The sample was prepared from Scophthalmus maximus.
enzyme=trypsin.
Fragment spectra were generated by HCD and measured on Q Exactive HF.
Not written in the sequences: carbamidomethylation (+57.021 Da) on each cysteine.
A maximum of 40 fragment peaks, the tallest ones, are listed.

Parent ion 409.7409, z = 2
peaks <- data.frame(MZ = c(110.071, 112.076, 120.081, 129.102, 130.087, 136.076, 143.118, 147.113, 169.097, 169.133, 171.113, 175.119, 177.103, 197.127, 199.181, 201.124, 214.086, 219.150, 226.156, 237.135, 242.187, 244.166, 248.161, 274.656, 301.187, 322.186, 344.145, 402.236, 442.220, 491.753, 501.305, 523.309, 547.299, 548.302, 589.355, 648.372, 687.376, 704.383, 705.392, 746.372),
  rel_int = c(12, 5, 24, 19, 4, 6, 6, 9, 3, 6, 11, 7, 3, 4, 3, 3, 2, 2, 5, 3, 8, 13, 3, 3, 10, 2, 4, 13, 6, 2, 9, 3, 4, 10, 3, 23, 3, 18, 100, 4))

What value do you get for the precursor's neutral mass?
Mass (neutral) 817.467 Da, computed as (m/z − 1.00728) × 2.

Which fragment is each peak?
147.11,y(1) +K
244.17,y(2) +P
301.19,y(3) +G
402.24,y(4) +T
501.31,y(5) +V
648.37,y(6) +F
705.39,y(7) +G
171.11,b(2) +IG
129.10,y(1)-H2O
130.09,y(1)-NH3
226.16,y(2)-H2O
687.38,y(7)-H2O
143.12,a(2)
201.12,internal VT
120.08,immonium F

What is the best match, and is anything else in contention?
IGFVTGPK
Reliability: 99%

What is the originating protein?
Kynurenine/alpha-aminoadipate aminotransferase, mitochondrial (aadat, A0A8D3BWH9), residues 272 to 279; it is shared, with other genes numbering 3.